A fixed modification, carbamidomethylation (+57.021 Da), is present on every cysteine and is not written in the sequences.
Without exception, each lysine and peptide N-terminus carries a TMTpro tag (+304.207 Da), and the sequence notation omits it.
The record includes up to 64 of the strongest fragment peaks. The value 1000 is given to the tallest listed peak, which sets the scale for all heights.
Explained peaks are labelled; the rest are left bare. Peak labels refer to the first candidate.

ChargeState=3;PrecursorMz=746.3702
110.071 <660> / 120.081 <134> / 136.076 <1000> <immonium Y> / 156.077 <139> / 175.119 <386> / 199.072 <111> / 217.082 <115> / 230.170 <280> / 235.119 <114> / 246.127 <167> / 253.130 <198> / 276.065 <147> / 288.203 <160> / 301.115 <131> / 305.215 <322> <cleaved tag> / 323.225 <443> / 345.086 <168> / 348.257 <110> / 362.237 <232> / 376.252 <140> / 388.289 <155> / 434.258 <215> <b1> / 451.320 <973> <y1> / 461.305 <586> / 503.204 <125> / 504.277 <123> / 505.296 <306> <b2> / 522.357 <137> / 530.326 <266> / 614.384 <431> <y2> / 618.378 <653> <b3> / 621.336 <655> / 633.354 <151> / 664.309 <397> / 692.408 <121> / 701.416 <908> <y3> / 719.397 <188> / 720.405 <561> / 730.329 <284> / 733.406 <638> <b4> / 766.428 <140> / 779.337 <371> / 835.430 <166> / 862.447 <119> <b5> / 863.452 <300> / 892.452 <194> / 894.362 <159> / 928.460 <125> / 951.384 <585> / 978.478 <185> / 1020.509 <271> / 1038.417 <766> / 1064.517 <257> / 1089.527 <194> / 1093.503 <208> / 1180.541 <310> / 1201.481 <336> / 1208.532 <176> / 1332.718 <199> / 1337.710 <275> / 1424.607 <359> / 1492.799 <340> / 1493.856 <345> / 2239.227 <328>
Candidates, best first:
1. EALDEDDDTDISYK: 99%
Modifications: only the fixed ones
Elemental formula: C83[13C]14H151N17[15N]4O38
Precursor error: +0.3 ppm
Cleavages seen: 8 of 13
Measured neutral mass: 2236.089 Da
Order not shown by the fragments: D6-I11
Looks chimeric with: GVCVDGQCICDSEYSGDDCSELR/4 at m/z 747.06, with y1 175.119, y2 288.203, b2 461.305, y4 504.277, b3 621.336, y5 664.309, b4 720.405, y6 779.337, b5 835.430, b6 892.452, y7 894.362, y8 951.384, b7 1020.509, y9 1038.417, b8 1180.541, y10 1201.481

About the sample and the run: Taxon: Rattus norvegicus. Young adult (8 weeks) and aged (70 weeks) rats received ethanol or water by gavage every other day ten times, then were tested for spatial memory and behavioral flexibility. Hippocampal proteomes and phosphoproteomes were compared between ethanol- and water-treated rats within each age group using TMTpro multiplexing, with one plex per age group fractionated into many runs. Conditions of this sample: material: hippocampus; time: young adult (8 weeks old at start); tmt mix: ethanol gavage and water gavage rats; fraction: 4. Enzyme: trypsin. Spectra were acquired on Q Exactive HF.